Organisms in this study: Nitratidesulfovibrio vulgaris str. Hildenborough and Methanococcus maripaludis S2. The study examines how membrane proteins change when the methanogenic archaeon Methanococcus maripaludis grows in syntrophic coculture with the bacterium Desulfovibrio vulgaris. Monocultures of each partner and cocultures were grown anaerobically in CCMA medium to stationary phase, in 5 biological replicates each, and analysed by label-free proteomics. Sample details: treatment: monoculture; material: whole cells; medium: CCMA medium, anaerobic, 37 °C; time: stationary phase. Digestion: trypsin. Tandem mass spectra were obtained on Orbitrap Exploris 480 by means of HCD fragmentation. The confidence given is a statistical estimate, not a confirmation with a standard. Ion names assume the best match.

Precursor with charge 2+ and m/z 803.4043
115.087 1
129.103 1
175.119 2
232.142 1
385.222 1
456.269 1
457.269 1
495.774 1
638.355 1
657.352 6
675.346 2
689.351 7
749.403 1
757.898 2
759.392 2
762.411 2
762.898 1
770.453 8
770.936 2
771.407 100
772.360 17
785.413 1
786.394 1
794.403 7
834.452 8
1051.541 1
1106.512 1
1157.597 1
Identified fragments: 175.119 is y1, 232.142 is y2, 834.452 is y8, 689.351 is y13(2+), 385.222 is b3, 772.360 is b7, 770.453 is y8-CH4SO, 1157.597 is y12-CH4SO, 657.352 is y13-CH4SO(2+), 771.407 is precursor-CH4SO(2+), 794.403 is precursor-H2O(2+)
Suggested sequence: LDRNTGN(deam)GM(ox)SIVVGR
ID confidence: 80%
Precursor neutral mass: 1604.794 Da